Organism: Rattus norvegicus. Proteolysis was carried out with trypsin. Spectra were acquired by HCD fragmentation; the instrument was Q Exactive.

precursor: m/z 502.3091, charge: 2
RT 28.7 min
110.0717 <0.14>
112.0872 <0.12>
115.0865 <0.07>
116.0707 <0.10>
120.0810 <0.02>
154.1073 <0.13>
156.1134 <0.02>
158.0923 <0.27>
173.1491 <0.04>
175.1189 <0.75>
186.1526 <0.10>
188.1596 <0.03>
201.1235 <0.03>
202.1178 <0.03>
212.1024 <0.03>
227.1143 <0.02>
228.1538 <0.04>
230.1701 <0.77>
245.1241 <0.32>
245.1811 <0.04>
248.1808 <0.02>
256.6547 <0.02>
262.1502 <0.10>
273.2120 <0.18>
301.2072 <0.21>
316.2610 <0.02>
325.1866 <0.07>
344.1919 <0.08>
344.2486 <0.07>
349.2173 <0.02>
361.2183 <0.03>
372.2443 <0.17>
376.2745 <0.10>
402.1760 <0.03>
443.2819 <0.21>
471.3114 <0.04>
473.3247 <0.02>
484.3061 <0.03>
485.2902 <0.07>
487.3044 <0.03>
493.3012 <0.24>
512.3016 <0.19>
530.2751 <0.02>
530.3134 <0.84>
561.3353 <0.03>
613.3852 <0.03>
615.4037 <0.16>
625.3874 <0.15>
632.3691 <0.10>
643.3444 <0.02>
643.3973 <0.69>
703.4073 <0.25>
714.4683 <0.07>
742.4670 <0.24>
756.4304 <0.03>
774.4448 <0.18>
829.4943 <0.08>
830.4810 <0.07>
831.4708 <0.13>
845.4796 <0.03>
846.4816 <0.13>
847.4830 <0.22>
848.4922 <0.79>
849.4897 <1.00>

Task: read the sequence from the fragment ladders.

The precursor's neutral mass is 1002.604 Da, given m/z 502.3091 and charge 2+.

y ladder as read from the C-terminus, with water plus a proton (19.018) as the base:
y1 175.1189: +156.1011 = R
y2 262.1502: +87.0313 = S
y3 361.2183: +99.0681 = V
y5 561.3353: +200.1170 = maybe L/I + S, or T + V; order not shown
y6 632.3691: +71.0338 = A
y7 703.4073: +71.0382 = A
Last y ion to MH+: 300.20 = A with the terminal +229.16

b series, N-terminal residue first, counted from a proton (1.007):
b1 301.2072: +300.1999 = A with the terminal +229.16
b2 372.2443: +71.0371 = A
b3 443.2819: +71.0376 = A
b4 530.3134: +87.0315 = S
b5 643.3973: +113.0839 = L/I
b6 742.4670: +99.0697 = V
b7 829.4943: +87.0273 = S
Last b ion to MH+ minus water: 156.11 = R

Peptide match (tmt)-AAASLVSR; calc. mass 1002.602 Da. The steps do not tell L from I, so the letters chosen there are not shown by the ladders.

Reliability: 0.99
Peak identities:
b4	530.3134
whole tag	230.1701
y1	175.1189
b5	643.3973
y2-NH3	245.1241
y1-NH3	158.0923
y7	703.4073
prec-H2O++	493.3012
b6	742.4670
b3	443.2819
b1	301.2072
b4-H2O	512.3016
a1	273.2120
b2	372.2443
a5	615.4037
b5-H2O	625.3874
imm. R-NH3	112.0872
y6	632.3691
y2	262.1502
y3-NH3	344.1919
b7	829.4943
a2	344.2486
a6	714.4683
y3	361.2183
y5	561.3353
internal-SL	201.1235